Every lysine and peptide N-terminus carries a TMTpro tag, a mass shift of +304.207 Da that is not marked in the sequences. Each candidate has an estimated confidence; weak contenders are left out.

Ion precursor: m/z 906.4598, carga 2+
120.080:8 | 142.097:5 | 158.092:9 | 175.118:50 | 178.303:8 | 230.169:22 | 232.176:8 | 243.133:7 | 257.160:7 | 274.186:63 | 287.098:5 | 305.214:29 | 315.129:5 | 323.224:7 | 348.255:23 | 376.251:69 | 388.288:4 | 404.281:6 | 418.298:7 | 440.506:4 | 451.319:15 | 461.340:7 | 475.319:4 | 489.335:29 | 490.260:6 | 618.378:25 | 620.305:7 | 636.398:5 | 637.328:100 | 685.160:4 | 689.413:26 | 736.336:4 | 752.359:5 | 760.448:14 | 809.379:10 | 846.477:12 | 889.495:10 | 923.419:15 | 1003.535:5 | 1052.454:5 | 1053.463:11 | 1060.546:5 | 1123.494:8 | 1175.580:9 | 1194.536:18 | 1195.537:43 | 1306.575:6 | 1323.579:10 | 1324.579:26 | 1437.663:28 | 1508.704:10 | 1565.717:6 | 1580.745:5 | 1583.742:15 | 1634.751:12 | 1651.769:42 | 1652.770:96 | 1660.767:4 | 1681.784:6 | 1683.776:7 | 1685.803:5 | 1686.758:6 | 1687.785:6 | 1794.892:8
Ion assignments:
| m/z | ion |
|---|---|
| 175.12 | y1 |
| 274.19 | y2 |
| 490.26 | y4 |
| 637.33 | y5 |
| 752.36 | y6 |
| 809.38 | y7 |
| 923.42 | y8 |
| 1052.45 | y9 |
| 1123.49 | y10 |
| 1194.54 | y11 |
| 1323.58 | y12 |
| 376.25 | b1 |
| 489.34 | b2 |
| 618.38 | b3 |
| 689.41 | b4 |
| 760.45 | b5 |
| 889.50 | b6 |
| 1003.54 | b7 |
| 1060.55 | b8 |
| 1175.58 | b9 |
| 158.09 | y1-NH3 |
| 257.16 | y2-NH3 |
| 620.31 | y5-NH3 |
| 348.26 | a1 |
| 461.34 | a2 |
| 243.13 | internal IE |
| 287.10 | internal NGD |
| 315.13 | internal AEN |
| 120.08 | Imm-F |
| 305.21 | tag ion |
Leading candidate: AIEAAENGDFSEVR
Match confidence: confident
Formula: C71[13C]7H123N19[15N]2O28; Error: +1.6 ppm; Share of listed intensity explained: 56%; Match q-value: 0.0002; Protein: Protein adenylyltransferase SelO, mitochondrial (Selenoo, Q9DBC0); Protein's organism: Mus musculus; Neutral mass: 1810.905 Da

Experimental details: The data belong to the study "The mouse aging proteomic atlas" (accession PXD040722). The specimen is from Mus musculus. Sample details: strain: C57BL/6J; genotype: wild type; mixed in run: ages 6, 15, 24 and 30 months. The protein sample was treated with trypsin for digestion. Tandem mass spectra were obtained on Orbitrap Fusion Lumos.